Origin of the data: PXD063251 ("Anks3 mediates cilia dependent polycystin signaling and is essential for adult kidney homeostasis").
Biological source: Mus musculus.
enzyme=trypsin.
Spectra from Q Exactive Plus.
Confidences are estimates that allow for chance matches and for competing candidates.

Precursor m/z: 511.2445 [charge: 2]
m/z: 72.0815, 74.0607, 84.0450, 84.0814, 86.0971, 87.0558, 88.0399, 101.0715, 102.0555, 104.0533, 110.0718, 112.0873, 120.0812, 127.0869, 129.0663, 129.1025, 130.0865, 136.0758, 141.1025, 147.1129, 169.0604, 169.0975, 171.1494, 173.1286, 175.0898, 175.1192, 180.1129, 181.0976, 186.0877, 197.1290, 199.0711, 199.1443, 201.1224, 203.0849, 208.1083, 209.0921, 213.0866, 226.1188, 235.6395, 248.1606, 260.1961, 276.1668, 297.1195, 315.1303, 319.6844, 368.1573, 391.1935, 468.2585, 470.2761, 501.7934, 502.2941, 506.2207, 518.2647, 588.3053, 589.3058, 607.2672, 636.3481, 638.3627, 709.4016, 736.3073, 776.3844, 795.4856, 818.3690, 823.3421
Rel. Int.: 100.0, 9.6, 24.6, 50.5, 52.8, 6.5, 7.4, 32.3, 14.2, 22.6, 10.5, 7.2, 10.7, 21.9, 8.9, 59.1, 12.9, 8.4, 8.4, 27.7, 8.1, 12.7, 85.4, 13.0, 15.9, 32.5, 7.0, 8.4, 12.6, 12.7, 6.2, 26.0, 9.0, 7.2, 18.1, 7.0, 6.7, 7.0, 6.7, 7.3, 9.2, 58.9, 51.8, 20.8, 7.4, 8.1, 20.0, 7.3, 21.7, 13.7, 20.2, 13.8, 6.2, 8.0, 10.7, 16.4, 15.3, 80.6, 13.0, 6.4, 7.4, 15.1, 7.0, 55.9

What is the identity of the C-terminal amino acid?
Arginine (R)

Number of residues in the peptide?
It has 9 residues.

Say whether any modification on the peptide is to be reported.
Yes, list deamidation on N6.

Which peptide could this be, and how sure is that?
VVSETN[+0.9840]DTR - secure, 99%

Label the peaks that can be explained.
72.0815,imm. V
171.1494,a2
276.1668,y2
823.3421,y7
175.1192,y1
199.1443,b2
84.0450,imm. E-H2O
391.1935,y3
607.2672,y5
102.0555,imm. E
506.2207,y4
74.0607,imm. T
88.0399,imm. D
112.0873,imm. R-NH3
736.3073,y6